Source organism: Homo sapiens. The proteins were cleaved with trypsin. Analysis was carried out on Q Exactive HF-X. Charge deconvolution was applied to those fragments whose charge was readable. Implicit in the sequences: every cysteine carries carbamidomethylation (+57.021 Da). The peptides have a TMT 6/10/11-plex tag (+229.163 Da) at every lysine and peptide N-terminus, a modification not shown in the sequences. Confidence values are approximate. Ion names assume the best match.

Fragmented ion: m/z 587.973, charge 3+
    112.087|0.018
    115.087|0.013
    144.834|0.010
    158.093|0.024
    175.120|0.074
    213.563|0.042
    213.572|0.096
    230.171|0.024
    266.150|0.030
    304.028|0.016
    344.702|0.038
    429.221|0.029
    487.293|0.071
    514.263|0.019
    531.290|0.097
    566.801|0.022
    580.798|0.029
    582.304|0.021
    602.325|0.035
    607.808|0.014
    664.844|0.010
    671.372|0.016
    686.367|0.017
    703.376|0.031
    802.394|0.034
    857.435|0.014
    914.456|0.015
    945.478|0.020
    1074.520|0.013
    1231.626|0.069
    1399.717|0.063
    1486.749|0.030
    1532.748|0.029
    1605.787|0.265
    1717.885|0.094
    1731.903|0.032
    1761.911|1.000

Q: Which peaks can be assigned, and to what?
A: 175.120 is y1 +R, 531.290 is y5, 266.150 is y5^2+, 602.325 is y6 +A, 703.376 is y7 +T, 945.478 is y10 +GGQ, 1074.520 is y11 +E, 344.702 is b5^2+, 580.798 is b10^2+, 1231.626 is b11 +A, 664.844 is b12^2+ +P, 1399.717 is b13 +A, 1486.749 is b14 +S, 158.093 is y1-NH3, 514.263 is y5-NH3, 671.372 is b5-NH3, 857.435 is b7-NH3, 429.221 is b7-NH3^2+, 914.456 is b8-NH3, 607.808 is b11-NH3^2+, 582.304 is precursor-NH3^3+, 1761.911 is precursor, 112.087 is imm R-NH3, 230.171 is tag ion

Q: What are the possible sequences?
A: GGTSREGGQTAPASTR
Confidence: near certain

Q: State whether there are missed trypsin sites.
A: 1, located after R5.

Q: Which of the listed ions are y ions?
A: y1, y5, y6, y7, y10 and y11.